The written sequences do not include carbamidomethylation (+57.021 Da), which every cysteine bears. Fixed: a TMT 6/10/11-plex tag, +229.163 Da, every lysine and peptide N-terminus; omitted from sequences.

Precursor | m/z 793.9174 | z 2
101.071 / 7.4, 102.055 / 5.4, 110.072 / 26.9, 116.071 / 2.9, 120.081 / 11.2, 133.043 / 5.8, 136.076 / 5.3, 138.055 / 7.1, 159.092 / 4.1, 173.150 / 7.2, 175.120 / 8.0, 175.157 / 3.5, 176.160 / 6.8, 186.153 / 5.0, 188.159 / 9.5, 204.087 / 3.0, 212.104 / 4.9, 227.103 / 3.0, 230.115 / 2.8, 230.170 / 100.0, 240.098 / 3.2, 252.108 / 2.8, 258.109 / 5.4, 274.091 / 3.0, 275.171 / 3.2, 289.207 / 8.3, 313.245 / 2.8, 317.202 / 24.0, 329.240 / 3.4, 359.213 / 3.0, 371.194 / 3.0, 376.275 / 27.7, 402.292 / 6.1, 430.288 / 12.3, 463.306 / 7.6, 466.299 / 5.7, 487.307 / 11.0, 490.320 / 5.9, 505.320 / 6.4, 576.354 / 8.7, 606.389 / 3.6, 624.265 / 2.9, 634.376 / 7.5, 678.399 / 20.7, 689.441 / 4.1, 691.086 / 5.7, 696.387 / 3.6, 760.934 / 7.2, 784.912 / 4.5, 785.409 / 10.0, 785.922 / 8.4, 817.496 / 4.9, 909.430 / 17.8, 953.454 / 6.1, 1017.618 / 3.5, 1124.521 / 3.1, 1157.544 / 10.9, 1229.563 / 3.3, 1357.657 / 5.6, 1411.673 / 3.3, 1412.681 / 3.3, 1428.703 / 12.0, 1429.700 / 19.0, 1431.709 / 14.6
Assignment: SLGFCDTNSK
P(correct): 0.99
Modified residues: only the fixed ones | Formula: C62[13C]8H113N15[15N]2O22S | Calculated mass: 1585.8176 Da | Explained intensity: 52% | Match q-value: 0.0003 | Precursor neutral mass: 1585.820 Da
Peak annotations:
imm F 120.081
imm C(cam) 133.043
tag ion 230.170
a1 289.207
b1 317.202
y1 376.275
a2 402.292
b2 430.288
y2 463.306
b3 487.307
b4 634.376
y4 678.399
precursor-H2O^2 784.912
precursor-NH3^2 785.409
b6 909.430
y6 953.454
b8 1124.521
y8 1157.544

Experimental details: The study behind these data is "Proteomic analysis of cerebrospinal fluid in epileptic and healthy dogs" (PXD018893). The sample under study is from Canis lupus familiaris. Sample details: material: cerebrospinal fluid. Protein cleavage by trypsin. Acquisition was done on Q Exactive Plus.